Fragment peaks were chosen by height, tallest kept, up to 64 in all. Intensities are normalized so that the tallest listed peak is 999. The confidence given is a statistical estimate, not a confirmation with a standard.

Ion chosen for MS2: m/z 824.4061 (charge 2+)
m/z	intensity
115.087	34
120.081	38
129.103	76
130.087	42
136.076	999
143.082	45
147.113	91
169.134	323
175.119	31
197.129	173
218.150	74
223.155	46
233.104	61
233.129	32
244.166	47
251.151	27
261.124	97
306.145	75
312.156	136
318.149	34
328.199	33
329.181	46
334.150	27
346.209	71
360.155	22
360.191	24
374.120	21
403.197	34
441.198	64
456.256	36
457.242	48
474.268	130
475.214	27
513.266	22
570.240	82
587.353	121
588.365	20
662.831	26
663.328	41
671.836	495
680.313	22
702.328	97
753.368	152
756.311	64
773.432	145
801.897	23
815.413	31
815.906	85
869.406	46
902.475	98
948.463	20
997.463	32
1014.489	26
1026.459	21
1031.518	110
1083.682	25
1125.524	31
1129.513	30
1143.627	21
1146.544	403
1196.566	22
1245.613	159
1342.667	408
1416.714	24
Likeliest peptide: AAYPVDEEWLQQAK, probability 0.99
Modifications: none
Protein: FtsX-like permease family protein (GPY51_11335, A0A6L9JJ36)
Protein positions: 59-72
Species: Photorhabdus laumondii
Neutral mass: 1646.798 Da
Order not shown by the fragments: none
Peaks accounted for: 115.087 [a2], 129.103 [y1-H2O], 130.087 [y1-NH3], 136.076 [immonium Y], 143.082 [b2], 147.113 [y1], 169.134 [int(PV-CO)], 197.129 [int(PV)], 218.150 [y2], 233.129 [int(YP-CO)], 261.124 [int(YP)], 306.145 [b3], 312.156 [int(PVD)], 328.199 [y3-H2O], 329.181 [y3-NH3], 346.209 [y3], 360.191 [int(YPV)], 374.120 [int(DEE)], 403.197 [b4], 441.198 [int(PVDE)], 456.256 [y4-H2O], 457.242 [y4-NH3], 474.268 [y4], 475.214 [int(YPVD)], 570.240 [int(PVDEE)], 587.353 [y5], 588.365 [y5 13C], 662.831 [y11-H2O++], 663.328 [y11-NH3++], 671.836 [y11++], 753.368 [y12++], 756.311 [int(PVDEEW)], 773.432 [y6], 902.475 [y7], 1014.489 [y8-NH3], 1031.518 [y8], 1129.513 [y9-NH3], 1146.544 [y9], 1245.613 [y10], 1342.667 [y11]

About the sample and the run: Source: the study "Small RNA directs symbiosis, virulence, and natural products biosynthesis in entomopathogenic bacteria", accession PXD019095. Taxon: Photorhabdus laumondii. Proteins were digested with trypsin. The instrument was Q Exactive.